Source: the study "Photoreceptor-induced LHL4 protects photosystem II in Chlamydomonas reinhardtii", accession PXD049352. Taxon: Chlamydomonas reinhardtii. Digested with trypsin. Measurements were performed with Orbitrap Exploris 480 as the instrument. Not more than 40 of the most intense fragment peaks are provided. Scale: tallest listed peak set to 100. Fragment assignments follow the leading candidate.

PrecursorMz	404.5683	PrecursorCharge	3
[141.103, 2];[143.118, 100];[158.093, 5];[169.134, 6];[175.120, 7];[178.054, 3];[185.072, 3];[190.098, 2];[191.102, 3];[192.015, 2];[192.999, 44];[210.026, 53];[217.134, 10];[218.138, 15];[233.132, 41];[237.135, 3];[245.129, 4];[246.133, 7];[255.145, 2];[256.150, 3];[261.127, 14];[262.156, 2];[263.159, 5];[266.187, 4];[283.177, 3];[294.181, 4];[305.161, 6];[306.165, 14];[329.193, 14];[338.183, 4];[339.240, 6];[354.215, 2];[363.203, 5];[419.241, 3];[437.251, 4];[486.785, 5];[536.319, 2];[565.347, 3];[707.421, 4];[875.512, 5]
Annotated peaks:
  175.120 y1
  707.421 y6
  354.215 y6^2+
  875.512 y8
  486.785 y9^2+
  158.093 y1-NH3
Candidate: AAPPPAPE[Dehydrated]PVKR [speculative]
Measured neutral mass: 1210.683 Da